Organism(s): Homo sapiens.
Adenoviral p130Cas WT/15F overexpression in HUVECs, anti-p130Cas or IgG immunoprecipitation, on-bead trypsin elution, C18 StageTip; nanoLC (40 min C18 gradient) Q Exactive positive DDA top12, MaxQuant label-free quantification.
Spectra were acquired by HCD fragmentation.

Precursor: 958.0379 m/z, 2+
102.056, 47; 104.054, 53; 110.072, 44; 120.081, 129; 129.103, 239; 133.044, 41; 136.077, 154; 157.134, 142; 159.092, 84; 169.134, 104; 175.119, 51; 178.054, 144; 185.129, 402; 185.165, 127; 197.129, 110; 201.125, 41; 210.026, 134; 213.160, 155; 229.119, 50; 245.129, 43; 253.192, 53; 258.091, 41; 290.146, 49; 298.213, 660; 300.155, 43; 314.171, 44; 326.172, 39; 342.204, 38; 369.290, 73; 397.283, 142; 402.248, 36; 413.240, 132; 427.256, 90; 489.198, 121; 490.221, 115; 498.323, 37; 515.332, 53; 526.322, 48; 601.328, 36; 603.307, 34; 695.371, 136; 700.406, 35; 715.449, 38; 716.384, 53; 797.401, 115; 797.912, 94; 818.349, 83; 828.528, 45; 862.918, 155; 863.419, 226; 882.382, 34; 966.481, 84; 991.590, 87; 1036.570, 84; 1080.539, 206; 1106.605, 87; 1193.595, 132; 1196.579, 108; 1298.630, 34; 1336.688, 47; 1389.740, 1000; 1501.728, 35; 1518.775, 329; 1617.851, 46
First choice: ALLVEPVINSYLLAERD (0.99)
Formula: C87H143N21O27
Explained intensity: 62%
Cleavages seen: 11 of 16
Measured neutral mass: 1914.061 Da
Residues the ladder does not order: A1-L2, P6-V7, S10-Y11, A14-E15, R16-D17
Fragment ions: y2 (290.146), y4 (490.221), y5 (603.307), y6 (716.384), y8 (966.481), y9 (1080.539), y10 (1193.595), y12 (1389.740), y12++ (695.371), y13 (1518.775), y14 (1617.851), b2 (185.129), b3 (298.213), b4 (397.283), b5 (526.322), y13-NH3 (1501.728), a2 (157.134), PV-CO internal (169.134), LV-CO internal (185.165), PV internal (197.129), VE-CO internal (201.125), LV internal (213.160), VE internal (229.119), LAE internal (314.171), VEP internal (326.172), LVE internal (342.204), LLAE internal (427.256), immonium E (102.056), immonium Y (136.077)